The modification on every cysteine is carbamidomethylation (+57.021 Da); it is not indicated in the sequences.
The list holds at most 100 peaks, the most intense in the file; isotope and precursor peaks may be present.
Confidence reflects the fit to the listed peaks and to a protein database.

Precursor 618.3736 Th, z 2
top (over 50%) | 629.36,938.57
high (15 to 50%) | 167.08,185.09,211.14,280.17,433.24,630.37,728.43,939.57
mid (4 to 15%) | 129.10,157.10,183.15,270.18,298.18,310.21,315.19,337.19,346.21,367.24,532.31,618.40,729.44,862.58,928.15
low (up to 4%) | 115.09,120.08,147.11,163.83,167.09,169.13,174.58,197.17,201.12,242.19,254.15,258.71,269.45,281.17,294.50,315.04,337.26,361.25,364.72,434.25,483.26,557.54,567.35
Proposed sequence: PSIPLVPVSAQK (99%)
Modifications: none | Chemical formula: C57H98N14O16 | Precursor error: +3.3 ppm | Explained intensity: 86% | Backbone bonds with an ion: 8 of 11 | Neutral mass: 1234.733 Da | Order taken from the database: P1-S2, P4-L5, A10-Q11
Peaks accounted for:
* 629.36 = y6
* 938.57 = y9
* 185.09 = b2
* 630.37 = y6 M+1
* 167.08 = b2-18
* 939.57 = y9 M+1
* 211.14 = int IP
* 280.17 = b3-18
* 433.24 = y4
* 728.43 = y7
* 310.21 = int PLV
* 298.18 = b3
* 183.15 = int IP-28
* 129.10 = y1-18
* 729.44 = y7 M+1
* 532.31 = y5
* 270.18 = a3
* 315.19 = y6^2+
* 157.10 = a2
* 346.21 = y3
* 201.12 = int SI
* 483.26 = int PVSAQ
* 434.25 = y4 M+1
* 281.17 = b3-18 M+1
* 364.72 = y7^2+
* 147.11 = y1

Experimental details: Sample origin: Homo sapiens. Fragmented by HCD.